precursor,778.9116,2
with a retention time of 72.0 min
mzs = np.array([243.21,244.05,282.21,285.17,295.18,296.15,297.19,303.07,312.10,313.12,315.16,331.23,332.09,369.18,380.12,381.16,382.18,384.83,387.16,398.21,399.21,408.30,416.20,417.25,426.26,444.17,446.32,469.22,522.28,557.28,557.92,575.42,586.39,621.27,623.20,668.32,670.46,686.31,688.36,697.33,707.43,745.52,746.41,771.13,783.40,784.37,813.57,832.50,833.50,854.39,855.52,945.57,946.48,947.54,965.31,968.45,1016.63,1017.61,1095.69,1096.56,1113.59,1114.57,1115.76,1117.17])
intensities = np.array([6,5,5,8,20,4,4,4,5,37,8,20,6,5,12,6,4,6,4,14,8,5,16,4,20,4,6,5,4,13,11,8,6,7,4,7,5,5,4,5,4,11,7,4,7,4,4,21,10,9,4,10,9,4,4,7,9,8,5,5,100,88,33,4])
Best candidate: EGGSIPALSGLEDALK [secure]
Modifications: none
Chemical formula: C67H113N17O25
Error: -0.5 ppm
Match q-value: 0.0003
Peptide ends: one end was not made by the enzyme
Order taken from the database: E1-I5, D13-K16
What each peak is: 243.21 (y2-NH3) | 313.12 (b4-H2O) | 331.23 (b4 or y3) | 416.20 (a5) | 426.26 (b5-H2O) | 444.17 (b5) | 446.32 (y4) | 557.28 (y11(2+) or y5-H2O) | 575.42 (y5) | 670.46 (y6-H2O) | 688.36 (y6) | 707.43 (b8-H2O) | 745.52 (y7) | 746.41 (y7 M+1) | 832.50 (y8) | 833.50 (y8 M+1) | 945.57 (y9) | 1016.63 (y10) | 1095.69 (y11-H2O) | 1096.56 (y11-NH3) | 1113.59 (y11) | 1114.57 (y11 M+1)

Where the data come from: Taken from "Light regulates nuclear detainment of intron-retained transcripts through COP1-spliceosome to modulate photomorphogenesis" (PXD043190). Sample origin: Arabidopsis thaliana. Sample conditions: genotype: DCS5 overexpression (YFP tag); treatment: immunoprecipitation bait DCS5 (YFP tag). Proteins were cut into peptides with trypsin. Spectra from Orbitrap Fusion, fragmentation method HCD. Fragment masses are of low resolution, good to about 0.5 m/z.